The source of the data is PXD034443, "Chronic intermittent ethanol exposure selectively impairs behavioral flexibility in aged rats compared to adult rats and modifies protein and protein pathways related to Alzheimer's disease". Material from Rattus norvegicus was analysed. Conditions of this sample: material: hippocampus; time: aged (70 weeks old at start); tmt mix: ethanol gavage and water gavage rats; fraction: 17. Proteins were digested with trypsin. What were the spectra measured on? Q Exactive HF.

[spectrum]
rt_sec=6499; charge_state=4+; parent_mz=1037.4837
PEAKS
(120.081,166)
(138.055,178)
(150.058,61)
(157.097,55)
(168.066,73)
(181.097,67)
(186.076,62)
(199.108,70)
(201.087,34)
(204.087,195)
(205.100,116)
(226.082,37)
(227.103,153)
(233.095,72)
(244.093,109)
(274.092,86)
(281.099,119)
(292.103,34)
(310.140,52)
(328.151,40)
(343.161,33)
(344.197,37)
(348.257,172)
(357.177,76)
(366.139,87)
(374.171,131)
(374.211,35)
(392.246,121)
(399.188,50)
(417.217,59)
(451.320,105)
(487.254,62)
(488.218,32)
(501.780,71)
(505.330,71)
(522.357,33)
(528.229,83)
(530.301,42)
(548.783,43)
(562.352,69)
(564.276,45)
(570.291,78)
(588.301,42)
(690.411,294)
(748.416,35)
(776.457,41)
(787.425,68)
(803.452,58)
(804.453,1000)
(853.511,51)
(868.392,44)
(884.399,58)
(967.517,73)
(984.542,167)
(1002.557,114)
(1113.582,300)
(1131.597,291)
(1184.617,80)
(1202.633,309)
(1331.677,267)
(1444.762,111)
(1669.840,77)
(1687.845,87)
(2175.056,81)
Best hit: [TMTpro]-SLGQNPTEAELQDMINEVDADGNGTIDFPEFLTMM
Confidence: 90%
Mods: a TMTpro tag on the N-terminus
Molecular formula: C171[13C]7H277N41[15N]2O64S3
Mass error: -0.6 ppm
Cleavages seen: 15 of 34
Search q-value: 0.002
Assigned peaks: 804.453 [b5] | 1202.633 [b9] | 1113.582 [b8-H2O] | 690.411 [b4] | 1131.597 [b8] | 1331.677 [b10] | 984.542 [b7-H2O] | 120.081 [imm F] | 227.103 [PE internal] | 374.171 [FPE internal] | 392.246 [b1] | 281.099 [y2] | 205.100 [TM-CO internal] | 1002.557 [b7] | 1444.762 [b11] | 244.093 [QD internal] | 1687.845 [b13] | 528.229 [PTEAE internal] | 2175.056 [b17] | 1184.617 [b9-H2O] | 1669.840 [b13-H2O] | 357.177 [LQD internal] | 233.095 [TM internal] | 505.330 [b2] | 199.108 [PT internal] | 562.352 [b3] | 787.425 [b5-NH3] | 181.097 [PT-H2O internal] | 487.254 [PEFL internal] | 150.058 [y1] | 310.140 [PTE-H2O internal] | 399.188 [PTEA internal] | 868.392 [y7] | 588.301 [PEFLT internal] | 776.457 [a5] | 328.151 [PTE internal] | 201.087 [EA internal] | 343.161 [NEV internal] | 488.218 [LQDM internal]